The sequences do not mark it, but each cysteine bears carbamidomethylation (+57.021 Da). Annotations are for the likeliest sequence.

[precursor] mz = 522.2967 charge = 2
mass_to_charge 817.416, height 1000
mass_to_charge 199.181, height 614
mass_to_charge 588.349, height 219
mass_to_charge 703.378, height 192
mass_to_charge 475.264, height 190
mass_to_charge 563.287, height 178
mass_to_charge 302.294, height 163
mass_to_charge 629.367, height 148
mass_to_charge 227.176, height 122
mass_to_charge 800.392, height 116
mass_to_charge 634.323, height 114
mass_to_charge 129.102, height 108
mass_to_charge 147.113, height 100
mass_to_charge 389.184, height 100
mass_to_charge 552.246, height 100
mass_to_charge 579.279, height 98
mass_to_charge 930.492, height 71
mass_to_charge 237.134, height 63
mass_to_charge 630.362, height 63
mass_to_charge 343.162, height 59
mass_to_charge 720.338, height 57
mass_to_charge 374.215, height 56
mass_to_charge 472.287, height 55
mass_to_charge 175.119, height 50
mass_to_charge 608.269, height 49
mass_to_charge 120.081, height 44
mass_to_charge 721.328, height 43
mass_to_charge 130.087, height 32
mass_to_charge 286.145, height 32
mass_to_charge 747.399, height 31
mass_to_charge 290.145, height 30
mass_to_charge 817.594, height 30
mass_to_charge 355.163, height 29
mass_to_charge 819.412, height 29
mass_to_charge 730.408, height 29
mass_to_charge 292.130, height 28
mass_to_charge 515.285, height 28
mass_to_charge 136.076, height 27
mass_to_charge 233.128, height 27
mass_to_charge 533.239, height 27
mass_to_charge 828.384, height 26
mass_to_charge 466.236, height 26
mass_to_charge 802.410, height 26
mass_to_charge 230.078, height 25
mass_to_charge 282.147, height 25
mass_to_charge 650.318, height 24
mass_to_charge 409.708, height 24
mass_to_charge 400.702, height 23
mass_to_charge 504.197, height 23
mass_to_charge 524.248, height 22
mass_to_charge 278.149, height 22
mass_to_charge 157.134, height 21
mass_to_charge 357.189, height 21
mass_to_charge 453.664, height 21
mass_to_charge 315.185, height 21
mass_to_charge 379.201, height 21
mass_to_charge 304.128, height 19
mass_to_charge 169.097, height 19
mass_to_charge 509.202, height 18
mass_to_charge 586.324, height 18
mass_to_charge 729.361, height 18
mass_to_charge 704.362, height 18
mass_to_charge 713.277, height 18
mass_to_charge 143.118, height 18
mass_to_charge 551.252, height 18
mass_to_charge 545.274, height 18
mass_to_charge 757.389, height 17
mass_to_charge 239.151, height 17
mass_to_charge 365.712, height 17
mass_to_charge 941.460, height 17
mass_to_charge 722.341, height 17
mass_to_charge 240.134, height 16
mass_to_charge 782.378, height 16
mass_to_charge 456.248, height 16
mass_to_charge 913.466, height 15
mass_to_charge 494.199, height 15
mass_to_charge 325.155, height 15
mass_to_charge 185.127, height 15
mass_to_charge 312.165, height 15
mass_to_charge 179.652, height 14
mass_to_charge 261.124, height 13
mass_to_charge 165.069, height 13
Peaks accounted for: y(7) = 817.416, a(2) = 199.181, y(5) = 588.349, y(6) = 703.378, y(4) = 475.264, b(2) = 227.176, y(7)-NH3 = 800.392, y(8) = 930.492, int(IND) = 343.162, y(3) = 374.215, y(1) = 175.119, int(ND) = 230.078, y(7)-NH3²⁺ = 400.702, y(3)-NH3 = 357.189, b(4) = 456.248, y(8)-NH3 = 913.466
First choice: LINDLTAQR
Assignment confidence: secure, 99%
Mods: none
Elemental formula: C44H78N14O15
Calculated mass: 1042.5771 Da
Explained intensity: 52%
Bond coverage: 7 of 8
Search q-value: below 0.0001
Neutral mass: 1042.579 Da
Stretches of unproven order: A7-Q8
Looks chimeric with: M[+15.9949]QKEITALAPSTMK (3+, m/z 522.27): y(1) = 147.113, y(3) = 379.201, y(4) = 466.236, b(4) = 533.239, y(5) = 563.287, y(6) = 634.323

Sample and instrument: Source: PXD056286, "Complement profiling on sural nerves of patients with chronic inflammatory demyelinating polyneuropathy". Taxonomy: Homo sapiens. Sural nerve biopsies from patients with chronic inflammatory demyelinating polyneuropathy (CIDP) were profiled for complement involvement using label-free proteomics. CIDP nerves were compared with non-diseased control nerves. Proteins were proteolysed with trypsin. Acquisition details: instrument Q Exactive HF, fragmentation HCD.